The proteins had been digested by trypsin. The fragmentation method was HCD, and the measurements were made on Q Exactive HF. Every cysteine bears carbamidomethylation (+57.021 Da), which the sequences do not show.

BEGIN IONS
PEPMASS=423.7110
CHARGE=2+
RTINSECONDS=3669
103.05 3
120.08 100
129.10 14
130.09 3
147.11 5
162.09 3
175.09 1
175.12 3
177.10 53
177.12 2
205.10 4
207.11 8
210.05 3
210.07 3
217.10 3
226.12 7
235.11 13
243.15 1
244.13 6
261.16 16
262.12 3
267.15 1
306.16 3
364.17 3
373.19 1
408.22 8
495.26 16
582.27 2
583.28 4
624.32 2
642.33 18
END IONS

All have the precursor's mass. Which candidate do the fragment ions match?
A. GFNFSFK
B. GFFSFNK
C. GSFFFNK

B: GFFSFNK.

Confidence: 0.99
Fragment ions: {"147.11": "y1 +K", "261.16": "y2 +N", "408.22": "y3 +F", "495.26": "y4 +S", "642.33": "y5 +F", "205.10": "b2 +GF", "129.10": "y1-18", "130.09": "y1-17", "243.15": "y2-18", "244.13": "y2-17", "624.32": "y5-18", "177.10": "a2", "207.11": "internal FS-28", "217.10": "internal FS-18", "235.11": "internal FS", "262.12": "internal FN", "120.08": "immonium F"}